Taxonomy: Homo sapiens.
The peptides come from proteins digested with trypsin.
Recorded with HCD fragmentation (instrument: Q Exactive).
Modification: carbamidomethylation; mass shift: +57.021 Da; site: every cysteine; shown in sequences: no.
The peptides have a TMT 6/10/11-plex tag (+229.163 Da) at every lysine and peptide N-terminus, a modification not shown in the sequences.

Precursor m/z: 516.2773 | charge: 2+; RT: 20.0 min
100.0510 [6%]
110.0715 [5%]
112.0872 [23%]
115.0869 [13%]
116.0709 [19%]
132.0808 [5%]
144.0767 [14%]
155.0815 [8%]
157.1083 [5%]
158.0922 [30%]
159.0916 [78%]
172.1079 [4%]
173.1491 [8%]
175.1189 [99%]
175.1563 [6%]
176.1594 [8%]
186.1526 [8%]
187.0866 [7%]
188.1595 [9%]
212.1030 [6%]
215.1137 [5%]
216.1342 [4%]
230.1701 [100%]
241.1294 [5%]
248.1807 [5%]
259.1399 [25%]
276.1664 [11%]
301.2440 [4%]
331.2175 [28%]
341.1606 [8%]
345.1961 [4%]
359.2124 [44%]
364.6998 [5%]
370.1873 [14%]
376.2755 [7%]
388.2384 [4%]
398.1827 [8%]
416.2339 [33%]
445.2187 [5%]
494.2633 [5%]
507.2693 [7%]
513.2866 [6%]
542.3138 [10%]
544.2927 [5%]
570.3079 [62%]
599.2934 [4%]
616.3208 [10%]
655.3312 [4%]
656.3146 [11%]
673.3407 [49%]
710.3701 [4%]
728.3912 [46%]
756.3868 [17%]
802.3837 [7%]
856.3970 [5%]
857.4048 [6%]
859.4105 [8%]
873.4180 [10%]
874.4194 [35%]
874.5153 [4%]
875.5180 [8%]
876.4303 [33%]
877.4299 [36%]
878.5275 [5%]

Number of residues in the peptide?
Number of residues: 7.

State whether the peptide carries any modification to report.
None.

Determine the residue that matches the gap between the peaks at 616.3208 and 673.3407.
The difference is 57.0199, which corresponds to glycine (G), residue mass 57.0215.

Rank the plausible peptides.
EGPGWTR, secure, 99%

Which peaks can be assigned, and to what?
112.0872 (immonium R-NH3), 155.0815 (internal GP), 157.1083 (y1-H2O), 158.0922 (y1-NH3), 159.0916 (immonium W), 175.1189 (y1), 212.1030 (internal GPG), 230.1701 (cleaved tag), 259.1399 (y2-NH3), 276.1664 (y2), 331.2175 (a1), 341.1606 (internal PGW), 359.2124 (b1), 388.2384 (a2), 398.1827 (internal GPGW), 416.2339 (b2), 445.2187 (y3-NH3), 507.2693 (p-H2O²⁺), 513.2866 (b3), 542.3138 (a4), 570.3079 (b4), 599.2934 (y5-NH3), 616.3208 (y5), 655.3312 (y6-H2O), 656.3146 (y6-NH3), 673.3407 (y6), 728.3912 (a5), 756.3868 (b5)

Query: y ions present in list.
y1, y2, y5 and y6.

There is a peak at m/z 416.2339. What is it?
The peak at m/z 416.2339 belongs to b2, i.e. the first 2 residues (EG), charge 1+.

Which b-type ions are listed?
b1, b2, b3, b4 and b5.

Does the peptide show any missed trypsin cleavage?
Zero.